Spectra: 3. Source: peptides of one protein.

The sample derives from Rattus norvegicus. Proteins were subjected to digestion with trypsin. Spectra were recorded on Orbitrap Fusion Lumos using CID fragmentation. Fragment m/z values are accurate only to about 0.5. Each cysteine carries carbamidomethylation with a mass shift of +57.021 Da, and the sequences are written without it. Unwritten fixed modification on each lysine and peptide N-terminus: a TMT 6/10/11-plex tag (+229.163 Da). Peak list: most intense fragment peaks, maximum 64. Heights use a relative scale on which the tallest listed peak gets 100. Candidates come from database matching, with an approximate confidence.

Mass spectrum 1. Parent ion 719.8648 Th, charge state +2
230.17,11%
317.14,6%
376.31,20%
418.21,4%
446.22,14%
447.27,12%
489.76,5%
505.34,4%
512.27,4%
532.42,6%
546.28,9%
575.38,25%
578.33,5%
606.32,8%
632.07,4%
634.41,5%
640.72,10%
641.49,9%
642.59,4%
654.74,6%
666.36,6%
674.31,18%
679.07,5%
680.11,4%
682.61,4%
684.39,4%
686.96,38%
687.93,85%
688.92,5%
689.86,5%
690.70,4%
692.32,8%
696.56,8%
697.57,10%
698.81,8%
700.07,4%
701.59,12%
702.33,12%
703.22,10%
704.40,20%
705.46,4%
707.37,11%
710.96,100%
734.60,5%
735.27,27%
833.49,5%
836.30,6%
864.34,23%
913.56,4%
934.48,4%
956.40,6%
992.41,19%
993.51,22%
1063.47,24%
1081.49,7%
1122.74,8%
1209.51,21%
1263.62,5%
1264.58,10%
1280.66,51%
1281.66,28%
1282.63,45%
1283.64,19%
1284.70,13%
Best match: SECEEQAK (confidence 0.99)
Identified fragments:
230.17,11% [?]
317.14,6% [b1]
376.31,20% [y1]
418.21,4% [a2]
446.22,14% [b2]
447.27,12% [y2]
489.76,5% [?]
505.34,4% [?]
512.27,4% [?]
532.42,6% [?]
546.28,9% [?]
575.38,25% [y3]
578.33,5% [a3]
606.32,8% [b3]
632.07,4% [?]
634.41,5% [?]
640.72,10% [?]
641.49,9% [?]
642.59,4% [?]
654.74,6% [?]
666.36,6% [?]
674.31,18% [?]
679.07,5% [?]
680.11,4% [?]
682.61,4% [?]
684.39,4% [?]
686.96,38% [?]
687.93,85% [?]
688.92,5% [?]
689.86,5% [?]
690.70,4% [?]
692.32,8% [?]
696.56,8% [?]
697.57,10% [?]
698.81,8% [?]
700.07,4% [?]
701.59,12% [?]
702.33,12% [?]
703.22,10% [?]
704.40,20% [y4]
705.46,4% [y4 13C]
707.37,11% [?]
710.96,100% [p-18^2+]
734.60,5% [?]
735.27,27% [b4]
833.49,5% [y5]
836.30,6% [a5]
864.34,23% [b5]
913.56,4% [?]
934.48,4% [?]
956.40,6% [?]
992.41,19% [b6]
993.51,22% [y6]
1063.47,24% [b7]
1081.49,7% [?]
1122.74,8% [?]
1209.51,21% [?]
1263.62,5% [?]
1264.58,10% [?]
1280.66,51% [?]
1281.66,28% [?]
1282.63,45% [?]
1283.64,19% [?]
1284.70,13% [?]

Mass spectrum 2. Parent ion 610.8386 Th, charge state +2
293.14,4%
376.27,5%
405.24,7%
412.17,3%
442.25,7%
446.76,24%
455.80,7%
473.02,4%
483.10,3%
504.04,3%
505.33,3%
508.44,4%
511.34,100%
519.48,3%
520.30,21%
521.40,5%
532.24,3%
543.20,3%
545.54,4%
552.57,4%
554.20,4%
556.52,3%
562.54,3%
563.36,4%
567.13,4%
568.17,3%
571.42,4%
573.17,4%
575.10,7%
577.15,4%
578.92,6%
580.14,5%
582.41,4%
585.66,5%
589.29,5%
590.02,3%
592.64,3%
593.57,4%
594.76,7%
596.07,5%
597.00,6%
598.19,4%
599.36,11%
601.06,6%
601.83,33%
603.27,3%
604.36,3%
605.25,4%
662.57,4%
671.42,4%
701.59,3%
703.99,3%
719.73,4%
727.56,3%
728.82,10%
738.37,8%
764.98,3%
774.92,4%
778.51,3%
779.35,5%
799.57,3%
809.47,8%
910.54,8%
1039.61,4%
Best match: VLPAQATEY (confidence 0.98)
Identified fragments:
293.14,4% [?]
376.27,5% [?]
405.24,7% [?]
412.17,3% [y3]
442.25,7% [b2]
446.76,24% [?]
455.80,7% [?]
473.02,4% [?]
483.10,3% [y4]
504.04,3% [?]
505.33,3% [?]
508.44,4% [?]
511.34,100% [a3]
519.48,3% [?]
520.30,21% [?]
521.40,5% [?]
532.24,3% [?]
543.20,3% [?]
545.54,4% [?]
552.57,4% [?]
554.20,4% [?]
556.52,3% [?]
562.54,3% [?]
563.36,4% [?]
567.13,4% [?]
568.17,3% [?]
571.42,4% [?]
573.17,4% [?]
575.10,7% [?]
577.15,4% [?]
578.92,6% [?]
580.14,5% [?]
582.41,4% [a4]
585.66,5% [?]
589.29,5% [?]
590.02,3% [?]
592.64,3% [?]
593.57,4% [?]
594.76,7% [?]
596.07,5% [?]
597.00,6% [?]
598.19,4% [?]
599.36,11% [?]
601.06,6% [?]
601.83,33% [p-18^2+]
603.27,3% [?]
604.36,3% [?]
605.25,4% [?]
662.57,4% [?]
671.42,4% [?]
701.59,3% [?]
703.99,3% [?]
719.73,4% [?]
727.56,3% [?]
728.82,10% [?]
738.37,8% [b5]
764.98,3% [?]
774.92,4% [?]
778.51,3% [?]
779.35,5% [y7]
799.57,3% [?]
809.47,8% [b6]
910.54,8% [b7]
1039.61,4% [b8]

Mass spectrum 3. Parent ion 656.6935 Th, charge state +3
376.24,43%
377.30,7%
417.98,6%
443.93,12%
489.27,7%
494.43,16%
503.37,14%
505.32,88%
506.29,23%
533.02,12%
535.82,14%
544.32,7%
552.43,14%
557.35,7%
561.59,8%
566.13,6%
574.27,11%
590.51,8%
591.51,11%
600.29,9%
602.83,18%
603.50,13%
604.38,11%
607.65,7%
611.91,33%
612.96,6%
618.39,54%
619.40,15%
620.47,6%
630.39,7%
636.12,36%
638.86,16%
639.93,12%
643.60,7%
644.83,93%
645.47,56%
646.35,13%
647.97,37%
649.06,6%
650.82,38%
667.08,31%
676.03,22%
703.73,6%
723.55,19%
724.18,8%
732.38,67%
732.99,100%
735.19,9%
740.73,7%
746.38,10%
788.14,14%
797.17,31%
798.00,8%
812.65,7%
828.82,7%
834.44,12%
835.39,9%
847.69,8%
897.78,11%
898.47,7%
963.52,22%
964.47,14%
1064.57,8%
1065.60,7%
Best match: YVQDVETGTQLEK (confidence 0.99)
Identified fragments:
376.24,43% [y1]
377.30,7% [y1 13C]
417.98,6% [?]
443.93,12% [y6-18^2+]
489.27,7% [?]
494.43,16% [y7-18^2+]
503.37,14% [y7^2+]
505.32,88% [y2]
506.29,23% [y2 13C]
533.02,12% [b7^2+]
535.82,14% [?]
544.32,7% [?]
552.43,14% [b8-18^2+]
557.35,7% [?]
561.59,8% [?]
566.13,6% [?]
574.27,11% [?]
590.51,8% [?]
591.51,11% [?]
600.29,9% [y3-18]
602.83,18% [b9-18^2+]
603.50,13% [?]
604.38,11% [?]
607.65,7% [?]
611.91,33% [b9^2+]
612.96,6% [?]
618.39,54% [y3]
619.40,15% [y3 13C]
620.47,6% [?]
630.39,7% [?]
636.12,36% [?]
638.86,16% [?]
639.93,12% [?]
643.60,7% [?]
644.83,93% [?]
645.47,56% [?]
646.35,13% [?]
647.97,37% [?]
649.06,6% [?]
650.82,38% [p-18^3+]
667.08,31% [b10-18^2+]
676.03,22% [b10^2+]
703.73,6% [?]
723.55,19% [b11-18^2+]
724.18,8% [?]
732.38,67% [b11^2+]
732.99,100% [?]
735.19,9% [b4]
740.73,7% [?]
746.38,10% [y4]
788.14,14% [b12-18^2+ or y12^2+]
797.17,31% [b12^2+]
798.00,8% [?]
812.65,7% [?]
828.82,7% [?]
834.44,12% [b5]
835.39,9% [?]
847.69,8% [y5]
897.78,11% [?]
898.47,7% [?]
963.52,22% [b6]
964.47,14% [b6 13C]
1064.57,8% [b7]
1065.60,7% [?]

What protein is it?
Staphylococcal nuclease domain-containing protein 1 (Snd1, Q66X93).

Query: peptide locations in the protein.
SECEEQAK (149-156), YVQDVETGTQLEK (696-708), VLPAQATEY (787-795).

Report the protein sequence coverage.
30 of 909 residues covered (3%).